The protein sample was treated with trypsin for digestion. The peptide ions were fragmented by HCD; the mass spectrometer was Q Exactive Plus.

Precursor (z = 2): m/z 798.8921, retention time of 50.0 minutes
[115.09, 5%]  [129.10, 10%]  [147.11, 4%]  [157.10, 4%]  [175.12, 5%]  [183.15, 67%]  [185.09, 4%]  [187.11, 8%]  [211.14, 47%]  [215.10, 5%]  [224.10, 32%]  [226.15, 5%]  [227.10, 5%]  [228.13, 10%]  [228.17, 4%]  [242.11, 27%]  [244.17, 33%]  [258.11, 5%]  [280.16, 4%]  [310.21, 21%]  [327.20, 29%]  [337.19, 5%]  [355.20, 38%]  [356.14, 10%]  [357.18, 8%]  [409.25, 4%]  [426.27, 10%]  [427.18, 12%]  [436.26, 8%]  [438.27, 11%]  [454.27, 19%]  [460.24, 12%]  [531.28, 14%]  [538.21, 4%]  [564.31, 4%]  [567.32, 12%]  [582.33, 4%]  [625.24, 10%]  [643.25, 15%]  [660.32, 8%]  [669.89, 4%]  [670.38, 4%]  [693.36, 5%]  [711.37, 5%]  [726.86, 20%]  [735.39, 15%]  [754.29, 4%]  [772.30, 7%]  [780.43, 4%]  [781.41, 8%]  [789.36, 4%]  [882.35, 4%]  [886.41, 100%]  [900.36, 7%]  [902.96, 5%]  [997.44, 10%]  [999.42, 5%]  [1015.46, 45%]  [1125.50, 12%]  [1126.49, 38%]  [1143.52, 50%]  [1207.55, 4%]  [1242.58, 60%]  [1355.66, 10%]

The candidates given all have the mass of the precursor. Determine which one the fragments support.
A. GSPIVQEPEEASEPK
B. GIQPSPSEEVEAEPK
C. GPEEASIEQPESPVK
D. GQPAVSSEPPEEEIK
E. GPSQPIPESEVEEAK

Answer: A
Number of matched b and y ions: 17 for A, 2 for B, 1 for C, 1 for D and 3 for E.

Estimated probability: 99%
Peak annotations: 129.10 is y1-H2O+, 147.11 is y1+, 157.10 is int. SP-CO, 183.15 is int. PI-CO, 185.09 is int. SP, 211.14 is int. PI, 224.10 is b3-H2O+, 226.15 is y2-H2O+, 227.10 is int. EP, 228.13 is int. VQ, 242.11 is b3+, 244.17 is y2+, 258.11 is int. QE, 310.21 is int. PIV, 327.20 is a4+, 337.19 is b4-H2O+, 355.20 is b4+, 356.14 is int. EPE, 357.18 is int. VQE, 426.27 is a5+, 427.18 is int. PEEA, 436.26 is b5-H2O+, 438.27 is int. PIVQ, 454.27 is b5+, 460.24 is y4+, 531.28 is y5+, 564.31 is b6-H2O+, 567.32 is int. PIVQE, 582.33 is b6+, 643.25 is int. PEEASE, 660.32 is y6+, 693.36 is b7-H2O+, 711.37 is b7+, 726.86 is y13++, 789.36 is y7+, 886.41 is y8+, 997.44 is y9-H2O+, 1015.46 is y9+, 1125.50 is y10-H2O+, 1126.49 is y10-NH3+, 1143.52 is y10+, 1207.55 is b12-NH3+, 1242.58 is y11+, 1355.66 is y12+